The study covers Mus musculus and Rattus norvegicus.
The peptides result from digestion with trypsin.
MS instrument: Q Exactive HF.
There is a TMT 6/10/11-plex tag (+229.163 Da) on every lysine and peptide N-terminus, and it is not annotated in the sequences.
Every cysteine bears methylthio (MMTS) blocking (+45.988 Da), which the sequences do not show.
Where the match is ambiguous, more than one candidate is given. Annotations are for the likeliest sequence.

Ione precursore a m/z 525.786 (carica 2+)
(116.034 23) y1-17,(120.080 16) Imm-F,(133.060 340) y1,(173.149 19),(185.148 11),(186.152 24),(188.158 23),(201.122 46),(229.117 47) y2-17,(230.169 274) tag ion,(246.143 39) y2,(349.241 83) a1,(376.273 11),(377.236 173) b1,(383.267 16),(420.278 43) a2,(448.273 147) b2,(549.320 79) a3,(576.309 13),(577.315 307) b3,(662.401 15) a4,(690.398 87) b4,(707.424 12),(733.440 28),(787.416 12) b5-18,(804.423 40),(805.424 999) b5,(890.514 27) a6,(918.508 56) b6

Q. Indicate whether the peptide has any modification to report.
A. No, none to report.

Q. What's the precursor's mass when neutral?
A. The expression (m/z − 1.00728) × 2 evaluates to 1049.557 Da.

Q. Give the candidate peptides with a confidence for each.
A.
* FAELDIN | confident, 99%

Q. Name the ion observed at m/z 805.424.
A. Identity of m/z 805.424: b5 - the first 5 residues (FAELD), charge 1+.

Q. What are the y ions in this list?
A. y1 and y2.